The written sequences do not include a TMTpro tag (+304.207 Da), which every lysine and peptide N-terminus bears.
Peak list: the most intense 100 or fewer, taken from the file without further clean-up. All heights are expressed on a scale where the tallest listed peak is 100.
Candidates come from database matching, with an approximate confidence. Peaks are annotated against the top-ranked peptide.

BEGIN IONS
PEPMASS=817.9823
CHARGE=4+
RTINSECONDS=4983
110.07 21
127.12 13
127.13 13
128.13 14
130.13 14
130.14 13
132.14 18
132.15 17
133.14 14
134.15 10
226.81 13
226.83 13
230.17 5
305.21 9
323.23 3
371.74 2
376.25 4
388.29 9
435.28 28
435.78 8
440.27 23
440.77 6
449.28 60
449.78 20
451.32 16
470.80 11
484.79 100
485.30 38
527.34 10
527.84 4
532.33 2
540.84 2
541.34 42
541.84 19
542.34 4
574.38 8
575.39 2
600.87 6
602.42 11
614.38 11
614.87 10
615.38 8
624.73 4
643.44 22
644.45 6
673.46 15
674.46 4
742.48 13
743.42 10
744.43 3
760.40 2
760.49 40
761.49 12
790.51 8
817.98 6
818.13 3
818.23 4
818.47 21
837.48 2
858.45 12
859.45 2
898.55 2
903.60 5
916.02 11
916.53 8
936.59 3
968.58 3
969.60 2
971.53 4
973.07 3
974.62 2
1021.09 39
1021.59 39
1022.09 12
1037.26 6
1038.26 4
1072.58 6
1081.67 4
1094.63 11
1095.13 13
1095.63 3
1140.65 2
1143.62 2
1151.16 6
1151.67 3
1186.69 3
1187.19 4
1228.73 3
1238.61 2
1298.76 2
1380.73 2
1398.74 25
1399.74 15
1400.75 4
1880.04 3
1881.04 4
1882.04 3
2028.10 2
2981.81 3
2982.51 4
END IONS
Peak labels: 451.32 -> y1, 614.38 -> y2, 743.42 -> y3, 858.45 -> y4, 971.53 -> y5, 1072.58 -> y6, 1143.62 -> y7, 1398.74 -> y10, 916.02 -> y11²⁺, 1021.09 -> y13²⁺, 1094.63 -> y14²⁺, 1151.16 -> y15²⁺, 1186.69 -> y16²⁺, 376.25 -> b1, 602.42 -> b3, 673.46 -> b4, 760.49 -> b5, 449.28 -> b6²⁺, 968.58 -> b7, 484.79 -> b7²⁺, 1081.67 -> b8, 541.34 -> b8²⁺, 1228.73 -> b9, 614.87 -> b9²⁺, 1380.73 -> y10-H2O, 742.48 -> b5-H2O, 440.27 -> b6-H2O²⁺, 532.33 -> b8-H2O²⁺, 817.98 -> prec⁴⁺, 643.44 -> int PIK, 790.51 -> int FPIK, 110.07 -> immonium H, 305.21 -> tag ion, 127.12 -> tag reporter, 127.13 -> tag reporter, 128.13 -> tag reporter, 130.13 -> tag reporter, 130.14 -> tag reporter, 132.14 -> tag reporter, 132.15 -> tag reporter, 133.14 -> tag reporter, 134.15 -> tag reporter, 440.77 -> b6-H2O²⁺ M+1, 449.78 -> b6²⁺ M+1, 485.30 -> b7²⁺ M+1, 541.84 -> b8²⁺ M+1, 542.34 -> b8²⁺ M+2, 615.38 -> b9²⁺ M+1, 644.45 -> int PIK M+1, 674.46 -> b4 M+1, 744.43 -> y3 M+1, 761.49 -> b5 M+1, 818.23 -> prec⁴⁺ M+1, 859.45 -> y4 M+1, 916.53 -> y11²⁺ M+1, 1021.59 -> y13²⁺ M+1, 1022.09 -> y13²⁺ M+2, 1095.13 -> y14²⁺ M+1, 1095.63 -> y14²⁺ M+2, 1151.67 -> y15²⁺ M+1, 1187.19 -> y16²⁺ M+1, 1399.74 -> y10 M+1, 1400.75 -> y10 M+2
Top hit: ALLASHALFPIKPGTATIDEYK 0.99
PTMs: only the fixed ones; Precursor error: -1.6 ppm; From protein: Protein BatD (batD, Q6MJI6); Position in protein: 287-308; Taxon: Bdellovibrio bacteriovorus

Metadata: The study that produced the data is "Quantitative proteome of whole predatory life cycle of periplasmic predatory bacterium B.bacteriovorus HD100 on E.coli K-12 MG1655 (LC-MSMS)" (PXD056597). Sampled organism(s): Bdellovibrio bacteriovorus HD100. Sample conditions: strain: HD100 and K-12 MG1655; material: cell pellet; genotype: wild type; medium: Ca/HEPES buffer. The proteins had been digested by trypsin. Measured on Orbitrap Fusion Lumos.